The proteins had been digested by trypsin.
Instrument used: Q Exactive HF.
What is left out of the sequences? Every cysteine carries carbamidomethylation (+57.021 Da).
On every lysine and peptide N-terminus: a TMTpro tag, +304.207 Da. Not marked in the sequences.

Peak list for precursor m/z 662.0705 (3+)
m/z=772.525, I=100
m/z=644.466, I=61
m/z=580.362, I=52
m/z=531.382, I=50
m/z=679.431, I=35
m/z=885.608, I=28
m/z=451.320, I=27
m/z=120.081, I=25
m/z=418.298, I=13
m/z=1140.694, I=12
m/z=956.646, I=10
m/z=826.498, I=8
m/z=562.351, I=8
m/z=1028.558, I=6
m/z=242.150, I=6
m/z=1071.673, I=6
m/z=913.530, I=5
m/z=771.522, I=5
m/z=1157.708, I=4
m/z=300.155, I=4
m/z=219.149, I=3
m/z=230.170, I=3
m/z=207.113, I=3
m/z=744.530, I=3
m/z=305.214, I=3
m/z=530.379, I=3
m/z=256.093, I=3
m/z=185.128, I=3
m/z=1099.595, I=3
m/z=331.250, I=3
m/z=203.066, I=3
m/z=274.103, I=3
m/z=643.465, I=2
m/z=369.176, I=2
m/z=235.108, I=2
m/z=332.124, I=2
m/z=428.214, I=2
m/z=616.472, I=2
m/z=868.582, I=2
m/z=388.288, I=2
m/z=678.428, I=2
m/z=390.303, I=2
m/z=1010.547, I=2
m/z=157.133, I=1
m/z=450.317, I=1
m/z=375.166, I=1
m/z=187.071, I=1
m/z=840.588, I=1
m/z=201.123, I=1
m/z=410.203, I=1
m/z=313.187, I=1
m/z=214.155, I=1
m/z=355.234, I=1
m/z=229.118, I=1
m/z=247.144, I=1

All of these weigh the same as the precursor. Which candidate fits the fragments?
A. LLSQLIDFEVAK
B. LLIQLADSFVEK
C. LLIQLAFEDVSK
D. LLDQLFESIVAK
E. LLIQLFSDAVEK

LLIQLADSFVEK, labeled B. Matched b and y ions per candidate: 3 for A, 14 for B, 9 for C, 3 for D and 9 for E.

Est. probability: 0.99
Ion assignments: 451.320 y1, 580.362 y2, 679.431 y3, 826.498 y4, 913.530 y5, 1028.558 y6, 1099.595 y7, 418.298 b1, 531.382 b2, 644.466 b3, 772.525 b4, 885.608 b5, 956.646 b6, 1071.673 b7, 562.351 y2-H2O, 1010.547 y6-H2O, 868.582 b5-NH3, 1140.694 b8-H2O, 390.303 a1, 616.472 a3, 744.530 a4, 157.133 int(LA-CO), 185.128 int(LA), 187.071 int(AD), 201.123 int(VE-CO), 203.066 int(DS), 207.113 int(SF-CO), 214.155 int(IQ-CO), 219.149 int(FV-CO), 229.118 int(VE), 235.108 int(SF), 242.150 int(IQ), 247.144 int(FV), 256.093 int(ADS-H2O), 274.103 int(ADS), 300.155 int(LAD), 313.187 int(QLA), 355.234 int(LIQ), 428.214 int(QLAD), 120.081 immonium F, 305.214 whole tag